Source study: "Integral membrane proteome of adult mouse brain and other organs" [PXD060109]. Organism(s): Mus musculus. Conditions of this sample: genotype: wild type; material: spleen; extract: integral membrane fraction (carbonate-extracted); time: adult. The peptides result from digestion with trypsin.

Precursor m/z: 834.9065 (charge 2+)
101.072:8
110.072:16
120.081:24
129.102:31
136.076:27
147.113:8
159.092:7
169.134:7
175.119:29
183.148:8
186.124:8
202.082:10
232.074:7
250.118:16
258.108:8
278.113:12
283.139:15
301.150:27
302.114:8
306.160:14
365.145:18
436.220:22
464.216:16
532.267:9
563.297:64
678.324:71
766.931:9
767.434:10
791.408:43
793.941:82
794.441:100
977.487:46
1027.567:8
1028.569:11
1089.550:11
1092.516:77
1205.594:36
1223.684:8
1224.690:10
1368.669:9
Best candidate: VSNYIDWIN[Deamidated]SVMAR [very strong]
Molecular formula: C74H113N19O23S; Matched intensity: 58%; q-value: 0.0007; From protein: Chymotrypsin-like elastase family member 2A (Cela2a, P05208); Protein positions: 257-270; Organism: Mus musculus; Observed mass: 1667.798 Da
Fragment matches:
* 175.119 = y1
* 563.297 = y5
* 678.324 = y6
* 791.408 = y7
* 977.487 = y8
* 1092.516 = y9
* 1205.594 = y10
* 1368.669 = y11
* 301.150 = b3
* 464.216 = b4
* 283.139 = b3-H2O
* 436.220 = a4
* 202.082 = internal SN
* 250.118 = internal NY-CO
* 278.113 = internal NY
* 302.114 = internal DW
* 365.145 = internal SNY
* 136.076 = Imm-Y
* 159.092 = Imm-W